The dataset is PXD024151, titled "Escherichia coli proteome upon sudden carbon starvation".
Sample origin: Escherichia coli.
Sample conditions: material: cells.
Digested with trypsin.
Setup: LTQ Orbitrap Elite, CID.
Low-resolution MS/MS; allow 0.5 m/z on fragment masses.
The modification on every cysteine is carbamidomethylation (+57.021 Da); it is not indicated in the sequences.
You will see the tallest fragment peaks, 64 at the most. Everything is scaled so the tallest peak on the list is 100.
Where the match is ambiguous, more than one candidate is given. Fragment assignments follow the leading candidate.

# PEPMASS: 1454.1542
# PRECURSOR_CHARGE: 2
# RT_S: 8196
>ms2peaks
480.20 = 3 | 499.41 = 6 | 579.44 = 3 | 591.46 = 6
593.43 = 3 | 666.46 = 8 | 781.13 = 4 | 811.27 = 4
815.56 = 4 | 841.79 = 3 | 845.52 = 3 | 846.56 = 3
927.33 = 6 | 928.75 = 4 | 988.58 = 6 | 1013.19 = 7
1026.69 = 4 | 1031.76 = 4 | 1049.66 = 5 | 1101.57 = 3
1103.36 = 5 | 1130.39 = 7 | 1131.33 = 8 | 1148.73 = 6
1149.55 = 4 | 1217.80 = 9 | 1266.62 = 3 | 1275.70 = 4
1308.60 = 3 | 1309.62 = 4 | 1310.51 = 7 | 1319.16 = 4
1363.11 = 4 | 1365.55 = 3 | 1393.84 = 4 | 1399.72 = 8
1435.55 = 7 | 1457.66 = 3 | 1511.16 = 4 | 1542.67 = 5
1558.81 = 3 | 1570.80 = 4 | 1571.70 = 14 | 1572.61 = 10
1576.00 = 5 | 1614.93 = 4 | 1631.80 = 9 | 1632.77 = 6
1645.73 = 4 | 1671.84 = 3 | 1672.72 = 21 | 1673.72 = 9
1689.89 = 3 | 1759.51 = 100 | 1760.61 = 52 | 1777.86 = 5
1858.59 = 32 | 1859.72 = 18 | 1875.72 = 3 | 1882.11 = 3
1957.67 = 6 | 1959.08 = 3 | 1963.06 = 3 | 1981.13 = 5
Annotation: no assignments
Putative peptide: no reliable match
Precursor neutral mass: 2906.294 Da